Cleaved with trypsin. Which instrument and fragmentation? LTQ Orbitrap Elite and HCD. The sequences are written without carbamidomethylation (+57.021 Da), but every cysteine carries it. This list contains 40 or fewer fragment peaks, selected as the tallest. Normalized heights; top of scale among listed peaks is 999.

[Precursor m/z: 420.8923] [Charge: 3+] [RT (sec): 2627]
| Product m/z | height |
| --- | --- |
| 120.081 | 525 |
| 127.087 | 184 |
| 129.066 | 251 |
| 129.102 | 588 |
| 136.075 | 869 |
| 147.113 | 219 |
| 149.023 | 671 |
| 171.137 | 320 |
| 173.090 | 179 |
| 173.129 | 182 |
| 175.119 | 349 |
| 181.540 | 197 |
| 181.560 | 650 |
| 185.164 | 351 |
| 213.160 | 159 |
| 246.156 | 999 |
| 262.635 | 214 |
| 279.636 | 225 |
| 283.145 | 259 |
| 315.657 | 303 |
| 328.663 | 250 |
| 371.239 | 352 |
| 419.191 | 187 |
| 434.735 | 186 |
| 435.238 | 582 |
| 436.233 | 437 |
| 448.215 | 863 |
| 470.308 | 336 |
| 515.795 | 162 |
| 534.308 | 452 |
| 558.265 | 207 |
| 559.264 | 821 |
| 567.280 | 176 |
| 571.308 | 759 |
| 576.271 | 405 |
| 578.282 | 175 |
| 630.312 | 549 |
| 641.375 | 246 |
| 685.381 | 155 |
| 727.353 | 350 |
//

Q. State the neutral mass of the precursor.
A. Neutral mass: 1259.655 Da; formula: (m/z − 1.00728) × 3.

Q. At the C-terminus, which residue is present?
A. That is arginine (R).

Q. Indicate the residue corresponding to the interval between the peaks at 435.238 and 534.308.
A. Spacing 99.070 -> valine (V), residue mass 99.068.

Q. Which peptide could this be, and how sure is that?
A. SKVEDPAVIM[Oxidation]R
Posterior probability: 0.85

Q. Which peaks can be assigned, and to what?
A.
* 175.12 = y1
* 328.66 = b6(2+)
* 371.24 = y3-CH4SO
* 435.24 = y3
* 470.31 = y4-CH4SO
* 534.31 = y4
* 559.26 = b5
* 685.38 = y6-NH3
* 727.35 = b7